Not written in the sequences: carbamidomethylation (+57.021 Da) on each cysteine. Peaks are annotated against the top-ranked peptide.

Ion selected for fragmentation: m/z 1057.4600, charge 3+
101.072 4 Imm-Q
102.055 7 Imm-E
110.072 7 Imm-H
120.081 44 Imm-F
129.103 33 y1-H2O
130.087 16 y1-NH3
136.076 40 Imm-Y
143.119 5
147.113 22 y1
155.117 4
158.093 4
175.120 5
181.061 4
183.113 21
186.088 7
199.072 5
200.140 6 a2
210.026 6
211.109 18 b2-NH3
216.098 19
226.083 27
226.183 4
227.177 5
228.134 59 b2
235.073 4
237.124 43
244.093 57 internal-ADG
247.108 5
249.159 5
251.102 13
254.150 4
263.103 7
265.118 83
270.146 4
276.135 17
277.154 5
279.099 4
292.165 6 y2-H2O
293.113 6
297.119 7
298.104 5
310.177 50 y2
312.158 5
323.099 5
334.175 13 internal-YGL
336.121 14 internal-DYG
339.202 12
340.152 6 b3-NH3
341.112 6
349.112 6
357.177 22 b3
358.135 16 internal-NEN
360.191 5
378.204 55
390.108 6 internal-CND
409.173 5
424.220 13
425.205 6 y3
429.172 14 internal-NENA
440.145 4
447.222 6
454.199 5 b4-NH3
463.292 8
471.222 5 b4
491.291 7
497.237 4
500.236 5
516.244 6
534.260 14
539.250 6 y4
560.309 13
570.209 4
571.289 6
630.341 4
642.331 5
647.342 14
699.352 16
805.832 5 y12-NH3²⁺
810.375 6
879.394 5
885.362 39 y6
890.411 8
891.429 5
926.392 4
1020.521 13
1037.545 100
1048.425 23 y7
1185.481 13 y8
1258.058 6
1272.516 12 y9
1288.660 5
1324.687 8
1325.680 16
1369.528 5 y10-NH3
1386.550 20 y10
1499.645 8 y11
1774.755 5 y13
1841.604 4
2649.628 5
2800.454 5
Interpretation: INENADGSFDYGLFQINSHYWCNDYK, confident
PTMs: only the fixed ones; Mass error: +2.2 ppm; Intensity explained: 45%; Backbone bonds with an ion: 14 of 25; Observed mass: 3169.358 Da; Order not fixed by the main ion series: I1-N2, A5-L13, F14-Q15, W21-C22

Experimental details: This sample is of Homo sapiens origin. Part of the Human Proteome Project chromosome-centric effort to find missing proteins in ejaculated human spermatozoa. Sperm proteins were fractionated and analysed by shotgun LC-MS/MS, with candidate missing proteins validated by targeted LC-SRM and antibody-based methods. Conditions of this sample: material: ejaculated spermatozoa. Digestion of the proteins employed trypsin. Fragmentation = HCD.